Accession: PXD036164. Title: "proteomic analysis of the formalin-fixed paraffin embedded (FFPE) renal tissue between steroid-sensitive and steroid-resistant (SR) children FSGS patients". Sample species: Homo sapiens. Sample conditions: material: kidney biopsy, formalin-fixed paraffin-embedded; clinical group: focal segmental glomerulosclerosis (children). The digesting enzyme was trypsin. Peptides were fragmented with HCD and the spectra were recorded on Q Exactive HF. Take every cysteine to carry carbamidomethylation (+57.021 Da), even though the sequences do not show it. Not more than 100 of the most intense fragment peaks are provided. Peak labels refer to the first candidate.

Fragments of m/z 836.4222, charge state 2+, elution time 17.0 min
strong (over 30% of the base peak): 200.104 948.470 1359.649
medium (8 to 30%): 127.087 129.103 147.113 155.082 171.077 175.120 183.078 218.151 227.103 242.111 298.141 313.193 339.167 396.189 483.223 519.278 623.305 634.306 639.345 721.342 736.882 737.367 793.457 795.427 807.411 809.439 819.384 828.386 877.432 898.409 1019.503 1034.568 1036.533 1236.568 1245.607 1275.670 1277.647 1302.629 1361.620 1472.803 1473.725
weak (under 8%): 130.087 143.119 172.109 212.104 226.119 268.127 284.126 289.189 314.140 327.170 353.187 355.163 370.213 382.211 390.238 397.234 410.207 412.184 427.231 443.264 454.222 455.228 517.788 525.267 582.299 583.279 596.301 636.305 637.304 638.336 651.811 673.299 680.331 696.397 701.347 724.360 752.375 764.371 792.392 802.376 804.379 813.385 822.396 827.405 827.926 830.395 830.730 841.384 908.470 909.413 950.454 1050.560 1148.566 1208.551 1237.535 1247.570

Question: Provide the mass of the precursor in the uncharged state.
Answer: 1670.830 Da, calculated as (m/z − 1.00728) × 2.

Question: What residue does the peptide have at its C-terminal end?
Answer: The residue is lysine (K).

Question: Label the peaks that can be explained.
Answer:
- 147.113: y1
- 218.151: y2
- 289.189: y3
- 390.238: y4
- 519.278: y5
- 634.306: y6
- 721.342: y7
- 877.432: y8
- 948.470: y9
- 1019.503: y10
- 1148.566: y11
- 1245.607: y12
- 623.305: y12++
- 1302.629: y13
- 651.811: y13++
- 1359.649: y14
- 680.331: y14++
- 736.882: y15++
- 200.104: b2
- 313.193: b3
- 370.213: b4
- 427.231: b5
- 724.360: b8
- 129.103: y1-H2O
- 130.087: y1-NH3
- 792.392: y16-NH3++
- 183.078: b2-NH3
- 353.187: b4-NH3
- 410.207: b5-NH3
- 636.305: b7-NH3
- 172.109: a2
- 827.405: prec-H2O++
- 127.087: GP-CO internal
- 155.082: GP internal
- 212.104: GGP internal
- 227.103: PE internal
- 284.126: GPE internal
- 298.141: PEA internal
- 355.163: GPEA internal
- 525.267: PEAAK(+27.99) internal

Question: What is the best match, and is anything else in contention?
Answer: AQLGGPEAAK(+27.99)SDETAAK (fairly confident, 90%)

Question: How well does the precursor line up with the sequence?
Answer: The calculated value is m/z 836.4128, and the resulting error is +11.2 ppm.